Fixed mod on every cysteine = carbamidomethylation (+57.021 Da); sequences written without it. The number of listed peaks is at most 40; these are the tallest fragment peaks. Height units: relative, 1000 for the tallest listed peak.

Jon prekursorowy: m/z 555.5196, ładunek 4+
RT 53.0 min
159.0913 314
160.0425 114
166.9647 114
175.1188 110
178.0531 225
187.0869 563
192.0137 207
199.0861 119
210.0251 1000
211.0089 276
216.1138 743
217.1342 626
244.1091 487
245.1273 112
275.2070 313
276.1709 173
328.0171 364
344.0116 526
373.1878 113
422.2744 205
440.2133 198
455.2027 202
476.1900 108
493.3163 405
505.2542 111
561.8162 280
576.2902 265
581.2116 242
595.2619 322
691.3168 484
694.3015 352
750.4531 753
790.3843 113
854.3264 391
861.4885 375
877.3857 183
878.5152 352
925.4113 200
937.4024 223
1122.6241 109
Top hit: GWGPHCEICPFQGTVAFKK (90%)
Mods: only the fixed ones
Formula: C101H147N27O26S2
Theoretical neutral mass: 2218.0452 Da
Mass error: +1.8 ppm
Bonds covered: 8 of 18
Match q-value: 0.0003
Taxon: Homo sapiens
Explained peaks: 159.0913 = imm(W), 216.1138 = a2, 244.1091 = b2, 275.2070 = y2, 373.1878 = internal PFQ, 422.2744 = y3, 493.3163 = y4, 561.8162 = y10²⁺, 750.4531 = y7, 861.4885 = y8-NH3, 878.5152 = y8, 937.4024 = b8, 1122.6241 = y10

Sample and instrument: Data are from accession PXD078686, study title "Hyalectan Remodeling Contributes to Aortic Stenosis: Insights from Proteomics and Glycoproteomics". The sample material stems from Homo sapiens. Recorded for this sample: material: aortic valve leaflet; extract: 4 M guanidine hydrochloride extract (core matrisome), deglycosylated. The proteins underwent trypsin digestion. Spectra were acquired by HCD fragmentation; the instrument was Q Exactive HF.